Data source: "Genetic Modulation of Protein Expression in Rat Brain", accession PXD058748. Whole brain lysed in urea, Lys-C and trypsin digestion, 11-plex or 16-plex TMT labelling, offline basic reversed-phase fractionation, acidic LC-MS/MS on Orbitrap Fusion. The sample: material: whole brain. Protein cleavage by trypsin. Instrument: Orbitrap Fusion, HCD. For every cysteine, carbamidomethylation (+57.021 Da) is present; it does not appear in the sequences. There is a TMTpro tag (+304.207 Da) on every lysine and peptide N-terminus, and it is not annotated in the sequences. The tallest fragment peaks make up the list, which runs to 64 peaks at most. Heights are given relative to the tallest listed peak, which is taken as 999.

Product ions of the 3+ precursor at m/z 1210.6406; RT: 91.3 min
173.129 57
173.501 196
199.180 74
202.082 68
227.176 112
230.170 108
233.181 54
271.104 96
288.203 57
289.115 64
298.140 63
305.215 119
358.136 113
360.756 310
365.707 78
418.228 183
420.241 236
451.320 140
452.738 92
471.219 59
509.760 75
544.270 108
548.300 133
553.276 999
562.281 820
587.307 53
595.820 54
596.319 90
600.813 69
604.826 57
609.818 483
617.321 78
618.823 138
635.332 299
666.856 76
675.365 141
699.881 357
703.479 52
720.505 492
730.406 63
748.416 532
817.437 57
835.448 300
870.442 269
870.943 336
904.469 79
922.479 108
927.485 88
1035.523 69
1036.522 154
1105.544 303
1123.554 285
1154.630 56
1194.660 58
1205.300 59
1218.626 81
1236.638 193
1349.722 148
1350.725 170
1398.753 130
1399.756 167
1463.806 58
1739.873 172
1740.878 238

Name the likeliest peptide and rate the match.
1. DQSLSSNSILLVSELPEDGFTEEDIRK	almost certain, 99%

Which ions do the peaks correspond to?
748.416,b4
720.505,y3
699.881,y9^2
870.943,y12^2 M+1
360.756,y3^2
1105.544,b8-H2O
835.448,b5
635.332,b3
1123.554,b8
870.442,y12^2
1740.878,y12 M+1
420.241,b1
1236.638,b9
1739.873,y12
1350.725,b10 M+1
1399.756,y9 M+1
1036.522,b7
1349.722,b10
451.320,y1
548.300,b2
1398.753,y9
305.215,whole tag
227.176,internal IL
922.479,b6
271.104,internal SSN-H2O
1218.626,b9-H2O
904.469,b6-H2O
617.321,b3-H2O
199.180,internal IL-CO
202.082,internal SN
289.115,internal SSN
730.406,b4-H2O
1194.660,y7
817.437,b5-H2O
703.479,y3-NH3

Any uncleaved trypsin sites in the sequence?
1 found, after R26.

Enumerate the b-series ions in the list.
b1, b2, b3, b4, b5, b6, b7, b8, b9 and b10.

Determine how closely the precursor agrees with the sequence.
The mass error is +0.8 ppm, as the calculated m/z is 1210.6396.